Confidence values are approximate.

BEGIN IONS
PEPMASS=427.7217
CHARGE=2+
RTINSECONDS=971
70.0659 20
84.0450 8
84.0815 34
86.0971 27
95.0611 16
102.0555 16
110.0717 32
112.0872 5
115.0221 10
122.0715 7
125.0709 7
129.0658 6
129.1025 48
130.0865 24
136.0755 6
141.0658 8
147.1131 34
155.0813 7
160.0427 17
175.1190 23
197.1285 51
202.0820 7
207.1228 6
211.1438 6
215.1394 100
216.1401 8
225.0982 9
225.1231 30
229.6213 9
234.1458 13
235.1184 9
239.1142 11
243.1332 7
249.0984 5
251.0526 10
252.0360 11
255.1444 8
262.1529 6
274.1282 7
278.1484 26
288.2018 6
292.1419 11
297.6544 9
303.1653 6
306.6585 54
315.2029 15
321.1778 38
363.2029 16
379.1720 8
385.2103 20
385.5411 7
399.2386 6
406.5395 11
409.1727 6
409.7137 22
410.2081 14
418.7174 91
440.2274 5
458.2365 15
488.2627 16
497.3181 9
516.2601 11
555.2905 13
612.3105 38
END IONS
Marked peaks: 147.11 = y1, 234.15 = y2, 321.18 = y3, 458.24 = y4, 229.62 = y4^2, 555.29 = y5, 278.15 = y5^2, 612.31 = y6, 306.66 = y6^2, 363.20 = y7^2, 243.13 = b2, 129.10 = y1-H2O, 130.09 = y1-NH3, 303.17 = y3-H2O, 440.23 = y4-H2O, 297.65 = y6-H2O^2, 225.12 = b2-H2O, 516.26 = b5-H2O, 102.06 = a1, 215.14 = a2, 418.72 = p-H2O^2, 155.08 = GP internal, 207.12 = PH-CO internal, 225.10 = HS internal, 235.12 = PH internal, 292.14 = GPH internal, 379.17 = GPHS internal, 70.07 = P immonium, 84.05 = E-H2O immonium, 84.08 = K-NH3 immonium, 86.10 = L/I immonium, 110.07 = H immonium, 216.14 = a2 M+1
Top hit: ELGPHSSK - 99%
Theoretical neutral mass: 853.4294 Da
Mass error: -0.6 ppm
Bond coverage: 7 of 7
Source protein: Calpain-1 catalytic subunit (Capn1, O35350)
Residues: 72-79
Species: Mus musculus
Precursor neutral mass: 853.429 Da

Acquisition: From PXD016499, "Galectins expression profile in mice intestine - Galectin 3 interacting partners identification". The sample was prepared from Mus musculus. Sample conditions: strain: C57BL/6; material: jejunum enterocytes. The digesting enzyme was trypsin. The spectra were recorded with HCD fragmentation.